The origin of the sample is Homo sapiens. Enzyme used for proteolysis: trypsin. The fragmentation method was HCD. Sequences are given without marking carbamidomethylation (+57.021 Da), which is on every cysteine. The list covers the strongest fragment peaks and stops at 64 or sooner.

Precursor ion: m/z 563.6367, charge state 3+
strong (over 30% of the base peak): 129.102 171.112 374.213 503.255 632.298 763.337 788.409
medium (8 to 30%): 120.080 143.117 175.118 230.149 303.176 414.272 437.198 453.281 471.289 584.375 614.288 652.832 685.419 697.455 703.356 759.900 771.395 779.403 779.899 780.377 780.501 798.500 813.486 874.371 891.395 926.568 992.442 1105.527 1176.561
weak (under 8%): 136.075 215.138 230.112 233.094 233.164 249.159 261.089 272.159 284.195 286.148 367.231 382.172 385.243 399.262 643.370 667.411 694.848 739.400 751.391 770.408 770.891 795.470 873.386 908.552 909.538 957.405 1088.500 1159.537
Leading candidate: IGLTKALTQMEEAQR 0.99
PTMs: none; Molecular formula: C71H125N21O24S; Calculated monoisotopic mass: 1687.8927 Da; From protein: Outer kinetochore KNL1 complex subunit ZWINT (ZWINT, O95229)
Labelled peaks: 175.118 is y1; 303.176 is y2; 374.213 is y3; 503.255 is y4; 632.298 is y5; 763.337 is y6; 382.172 is y6^2; 891.395 is y7; 992.442 is y8; 1105.527 is y9; 1176.561 is y10; 652.832 is y11^2; 703.356 is y12^2; 759.900 is y13^2; 788.409 is y14^2; 171.112 is b2; 284.195 is b3; 385.243 is b4; 584.375 is b6; 697.455 is b7; 798.500 is b8; 926.568 is b9; 286.148 is y2-17; 614.288 is y5-18; 873.386 is y7-18; 874.371 is y7-17; 437.198 is y7-18^2; 1088.500 is y9-17; 1159.537 is y10-17; 694.848 is y12-17^2; 751.391 is y13-17^2; 779.403 is y14-18^2; 779.899 is y14-17^2; 367.231 is b4-18; 780.501 is b8-18; 908.552 is b9-18; 909.538 is b9-17; 143.117 is a2; 215.138 is int LT; 230.112 is int TQ; 230.149 is int TK; 233.094 is int ME-28; 261.089 is int ME; 272.159 is int GLT; 414.272 is int LTKA